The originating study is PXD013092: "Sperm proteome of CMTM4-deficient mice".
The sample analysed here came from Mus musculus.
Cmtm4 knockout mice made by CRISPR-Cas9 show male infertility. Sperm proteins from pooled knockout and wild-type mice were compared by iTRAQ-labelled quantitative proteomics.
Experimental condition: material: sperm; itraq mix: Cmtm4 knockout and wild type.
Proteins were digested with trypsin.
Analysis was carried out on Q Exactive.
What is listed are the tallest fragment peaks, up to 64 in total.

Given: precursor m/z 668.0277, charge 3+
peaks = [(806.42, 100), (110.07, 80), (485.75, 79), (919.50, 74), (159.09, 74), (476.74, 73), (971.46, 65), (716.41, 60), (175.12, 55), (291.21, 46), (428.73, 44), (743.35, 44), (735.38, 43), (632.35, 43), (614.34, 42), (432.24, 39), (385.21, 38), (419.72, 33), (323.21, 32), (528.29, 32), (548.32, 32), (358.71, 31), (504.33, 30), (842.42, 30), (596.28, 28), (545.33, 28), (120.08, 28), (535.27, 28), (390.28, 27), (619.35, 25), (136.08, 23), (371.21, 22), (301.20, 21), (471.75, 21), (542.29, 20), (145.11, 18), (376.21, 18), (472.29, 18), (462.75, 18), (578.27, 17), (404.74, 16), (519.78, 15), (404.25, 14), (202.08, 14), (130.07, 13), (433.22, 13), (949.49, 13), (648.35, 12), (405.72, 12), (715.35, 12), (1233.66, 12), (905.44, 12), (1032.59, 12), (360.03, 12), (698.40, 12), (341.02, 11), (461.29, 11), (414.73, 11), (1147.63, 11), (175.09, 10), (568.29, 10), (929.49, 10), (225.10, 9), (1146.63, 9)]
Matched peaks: 175.12 = y1 +R, 535.27 = y5, 648.35 = y6 +I, 735.38 = y7 +S, 806.42 = y8 +A, 919.50 = y9 +I, 1032.59 = y10 +I, 1146.63 = y11 +N, 1233.66 = y12 +S, 301.20 = b2 +[+144.1021]-GV, 432.24 = b3 +M, 545.33 = b4 +I, 632.35 = b5 +S, 385.21 = b6 2+ +H, 428.73 = b7 2+ +S, 485.75 = b8 2+ +N, 542.29 = b9 2+ +I, 614.34 = b5-H2O, 376.21 = b6-H2O 2+, 419.72 = b7-H2O 2+, 476.74 = b8-H2O 2+, 404.25 = a3, 202.08 = SN internal, 225.10 = SH internal, 110.07 = H immonium, 145.11 = whole tag, 1147.63 = y11 13C
First choice: [+144.1021]-GVMISHSNIIASITGMAR
How sure: 0.99
Mods: an iTRAQ 4-plex tag on the N-terminus
Molecular formula: C82[13C]3H148N25[15N]O25S2
Theoretical neutral mass: 2001.0621 Da
Precursor mass error: -0.4 ppm
Species: Mus musculus
Precursor neutral mass: 2001.061 Da
Residues whose order the peaks leave open: G1-V2, T14-A17